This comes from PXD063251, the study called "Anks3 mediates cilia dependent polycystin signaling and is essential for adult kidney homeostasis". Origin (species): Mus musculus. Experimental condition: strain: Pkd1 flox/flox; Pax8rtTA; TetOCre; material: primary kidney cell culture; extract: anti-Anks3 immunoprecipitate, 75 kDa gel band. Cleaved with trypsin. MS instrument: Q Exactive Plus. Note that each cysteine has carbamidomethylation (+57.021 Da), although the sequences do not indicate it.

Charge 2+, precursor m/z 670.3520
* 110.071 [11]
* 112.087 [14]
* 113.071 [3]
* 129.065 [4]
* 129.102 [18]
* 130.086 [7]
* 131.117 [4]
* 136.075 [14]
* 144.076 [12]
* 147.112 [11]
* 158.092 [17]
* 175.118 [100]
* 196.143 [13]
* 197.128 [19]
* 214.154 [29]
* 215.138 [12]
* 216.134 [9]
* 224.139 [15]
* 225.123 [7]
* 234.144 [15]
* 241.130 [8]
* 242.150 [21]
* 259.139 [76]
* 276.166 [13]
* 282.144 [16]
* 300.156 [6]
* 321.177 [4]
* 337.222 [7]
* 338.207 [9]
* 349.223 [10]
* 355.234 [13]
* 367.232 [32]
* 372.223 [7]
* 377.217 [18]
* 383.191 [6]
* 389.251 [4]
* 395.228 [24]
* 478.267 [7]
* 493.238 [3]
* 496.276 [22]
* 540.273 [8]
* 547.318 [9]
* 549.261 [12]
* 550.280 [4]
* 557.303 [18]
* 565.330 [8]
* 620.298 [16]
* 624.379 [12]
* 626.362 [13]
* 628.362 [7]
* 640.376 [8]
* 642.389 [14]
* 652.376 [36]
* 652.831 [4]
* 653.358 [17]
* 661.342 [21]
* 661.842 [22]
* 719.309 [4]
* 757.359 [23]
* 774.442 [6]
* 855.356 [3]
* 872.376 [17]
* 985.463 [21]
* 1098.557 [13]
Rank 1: QLLLDHANNSSK
Confidence: 99%
PTMs: none | Precursor error: +0.2 ppm | Share of listed intensity explained: 35% | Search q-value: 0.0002 | Protein: Trifunctional enzyme subunit alpha, mitochondrial (Hadha, Q8BMS1) | Protein positions: 748-759 | Protein's organism: Mus musculus | Observed mass: 1338.689 Da | Stretches of unproven order: Q1-L2
Fragment annotation: 110.071 is H immonium | 129.102 is y1-H2O | 130.086 is y1-NH3 | 147.112 is y1 | 214.154 is a2 | 216.134 is y2-H2O | 224.139 is b2-H2O | 225.123 is b2-NH3 | 234.144 is y2 | 242.150 is b2 | 321.177 is y3 | 337.222 is b3-H2O | 338.207 is b3-NH3 | 355.234 is b3 | 493.238 is y9(2+) | 549.261 is y5 | 565.330 is b5-H2O | 620.298 is y6 | 661.342 is prec-H2O(2+) | 661.842 is prec-NH3(2+) | 757.359 is y7 | 855.356 is y8-NH3 | 872.376 is y8 | 985.463 is y9 | 1098.557 is y10